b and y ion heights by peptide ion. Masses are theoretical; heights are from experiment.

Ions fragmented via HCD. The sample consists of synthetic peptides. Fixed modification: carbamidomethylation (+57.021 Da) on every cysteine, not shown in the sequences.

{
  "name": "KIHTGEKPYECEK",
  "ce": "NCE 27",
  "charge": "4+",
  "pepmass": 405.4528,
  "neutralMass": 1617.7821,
  "mz_array": [147.11, 190.13, 218.60, 240.65, 242.19, 269.16, 276.16, 333.68, 352.19, 379.25, 395.21, 397.73, 413.18, 414.19, 436.19, 448.55, 459.87, 477.22, 491.57, 497.57, 527.79, 541.74, 565.23, 570.26, 592.31, 620.78, 666.36, 672.32, 689.31, 728.29, 794.45, 825.34, 953.44],
  "intensity_array": [26, 7, 2, 2, 2, 3, 6, 1, 4, 22, 7, 4, 47, 43, 40, 3, 38, 22, 100, 65, 1, 9, 39, 98, 10, 75, 6, 5, 5, 24, 1, 69, 4],
  "assignment": ["y1", "b3++", "y3++", "b4++", "b2", "b5++", "y2", "b6++", "b9+++", "b3", "b10+++", "b7++", "y6++", "y10+++", "y3", "b11+++", "y11+++", "y7++", "b12+++", "y12+++", "b9++", "y8++", "y4", "y9++", "b10++", "y10++", "b6", "b11++", "y11++", "y5", "b7", "y6", "y7"]
}

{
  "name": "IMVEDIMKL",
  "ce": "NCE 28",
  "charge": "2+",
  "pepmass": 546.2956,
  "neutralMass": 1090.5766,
  "mz_array": [132.10, 245.13, 260.20, 344.20, 391.24, 424.23, 473.24, 489.75, 504.32, 588.27, 619.35, 701.35, 748.39, 847.46, 960.49, 978.50],
  "intensity_array": [4, 39, 13, 5, 10, 3, 2, 4, 4, 12, 9, 3, 28, 100, 2, 39],
  "assignment": ["y1", "b2", "y2", "b3", "y3", "y7++", "b4", "y8++", "y4", "b5", "y5", "b6", "y6", "y7", "b8", "y8"]
}

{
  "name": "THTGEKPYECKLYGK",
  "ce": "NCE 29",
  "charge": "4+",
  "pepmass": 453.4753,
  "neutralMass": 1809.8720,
  "mz_array": [147.11, 204.13, 239.11, 240.64, 340.16, 367.20, 376.19, 384.71, 386.53, 397.18, 429.23, 449.23, 457.72, 480.28, 491.25, 522.24, 524.93, 526.23, 530.76, 555.60, 570.62, 579.29, 602.26, 608.38, 643.33, 654.32, 666.31, 722.85, 736.37, 751.37, 768.41, 897.45, 1060.51, 1157.57],
  "intensity_array": [28, 34, 85, 5, 13, 52, 9, 30, 49, 6, 7, 50, 4, 31, 15, 9, 57, 21, 21, 6, 7, 100, 5, 4, 7, 10, 13, 5, 11, 4, 8, 15, 8, 3],
  "assignment": ["y1", "y2", "b2", "y4++", "b3", "y3", "b7++", "y6++", "y9+++", "b4", "y10+++", "y7++", "b8++", "y4", "y12+++", "b9++", "y13+++", "b5", "y8++", "b14+++", "y14+++", "y9++", "b10++", "y5", "y10++", "b6", "b11++", "b12++", "y12++", "b7", "y6", "y7", "y8", "y9"]
}

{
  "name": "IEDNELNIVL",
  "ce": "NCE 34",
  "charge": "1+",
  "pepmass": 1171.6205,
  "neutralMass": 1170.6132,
  "mz_array": [231.17, 243.13, 358.16, 472.20, 601.25, 714.33, 828.37, 941.46, 1040.53],
  "intensity_array": [3, 31, 20, 55, 100, 24, 43, 27, 2],
  "assignment": ["y2", "b2", "b3", "b4", "b5", "b6", "b7", "b8", "b9"]
}

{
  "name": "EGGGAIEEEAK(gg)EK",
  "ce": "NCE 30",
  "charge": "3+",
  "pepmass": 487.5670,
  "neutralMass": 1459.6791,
  "mz_array": [147.11, 187.07, 276.16, 295.17, 372.15, 485.24, 488.73, 518.29, 545.27, 580.79, 589.33, 609.30, 614.28, 637.81, 718.37, 743.32, 847.42, 976.46],
  "intensity_array": [31, 11, 29, 5, 28, 17, 9, 71, 20, 5, 100, 5, 7, 11, 82, 5, 73, 56],
  "assignment": ["y1", "b2", "y2", "y4++", "b5", "b6", "y7++", "y3", "y8++", "y9++", "y4", "y10++", "b7", "y11++", "y5", "b8", "y6", "y7"]
}

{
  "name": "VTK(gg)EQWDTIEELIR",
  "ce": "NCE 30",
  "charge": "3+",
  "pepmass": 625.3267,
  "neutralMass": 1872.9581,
  "mz_array": [175.12, 201.12, 288.20, 350.68, 386.73, 401.29, 443.26, 443.72, 501.24, 530.33, 551.76, 572.30, 659.37, 672.83, 700.36, 772.46, 837.43, 873.50, 886.44, 887.95, 988.53, 1001.47, 1102.52, 1174.61, 1302.67, 1431.71],
  "intensity_array": [12, 13, 8, 1, 3, 11, 4, 2, 5, 29, 7, 5, 100, 1, 11, 33, 12, 35, 5, 6, 25, 5, 9, 7, 2, 2],
  "assignment": ["y1", "b2", "y2", "b5++", "y6++", "y3", "b3", "b6++", "b7++", "y4", "b8++", "b4", "y5", "b10++", "b5", "y6", "y12++", "y7", "b6", "y13++", "y8", "b7", "b8", "y9", "y10", "y11"]
}

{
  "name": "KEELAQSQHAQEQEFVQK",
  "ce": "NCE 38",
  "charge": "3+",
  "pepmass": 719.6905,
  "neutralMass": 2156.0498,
  "mz_array": [147.11, 258.14, 275.17, 374.24, 387.19, 500.27, 521.31, 526.26, 561.78, 571.31, 622.31, 625.81, 650.35, 690.33, 699.37, 729.85, 754.36, 778.41, 786.40, 818.88, 829.40, 892.42, 907.45, 914.46, 1035.51, 1051.52, 1106.55, 1122.55, 1243.61, 1379.66],
  "intensity_array": [33, 100, 34, 25, 5, 13, 20, 15, 11, 15, 11, 16, 13, 30, 18, 3, 21, 8, 8, 36, 5, 7, 10, 21, 13, 8, 18, 16, 10, 3],
  "assignment": ["y1", "b2", "y2", "y3", "b3", "b4", "y4", "b9++", "b10++", "b5", "y10++", "b11++", "y5", "b12++", "b6", "y12++", "b13++", "y6", "b7", "b14++", "y14++", "b15++", "y7", "b8", "y8", "b9", "y9", "b10", "y10", "b12"]
}

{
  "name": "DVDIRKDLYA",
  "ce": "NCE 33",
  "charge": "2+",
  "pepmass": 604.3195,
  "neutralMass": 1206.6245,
  "mz_array": [215.10, 253.12, 330.13, 364.21, 366.20, 383.22, 421.72, 439.76, 443.21, 478.26, 497.27, 546.81, 559.80, 599.31, 609.32, 727.41, 765.43, 842.44, 878.51, 955.52, 993.54, 1118.58],
  "intensity_array": [67, 100, 43, 4, 3, 1, 53, 76, 2, 27, 30, 39, 26, 11, 4, 13, 13, 56, 16, 40, 47, 2],
  "assignment": ["b2", "y2", "b3", "b6++", "y3", "y6++", "b7++", "y7++", "b4", "b8++", "y8++", "y9++", "b9++", "b5", "y5", "b6", "y6", "b7", "y7", "b8", "y8", "b9"]
}

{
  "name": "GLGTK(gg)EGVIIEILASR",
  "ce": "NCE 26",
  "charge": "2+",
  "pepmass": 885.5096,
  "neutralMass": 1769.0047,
  "mz_array": [171.11, 175.12, 228.13, 262.15, 329.18, 333.19, 446.27, 559.36, 571.32, 688.40, 700.36, 721.42, 757.38, 771.95, 800.46, 801.48, 856.45, 857.00, 914.57, 969.54, 1013.64, 1070.66, 1082.62, 1199.70, 1211.66, 1324.75, 1437.83, 1441.84, 1508.87, 1595.90],
  "intensity_array": [3, 5, 3, 16, 8, 25, 31, 19, 36, 39, 48, 40, 6, 29, 80, 48, 46, 12, 80, 26, 14, 100, 21, 75, 10, 14, 10, 13, 5, 3],
  "assignment": ["b2", "y1", "b3", "y2", "b4", "y3", "y4", "y5", "b5", "y6", "b6", "y12++", "b7", "y13++", "y14++", "y7", "b8", "y15++", "y8", "b9", "y9", "y10", "b10", "y11", "b11", "b12", "b13", "y12", "b14", "b15"]
}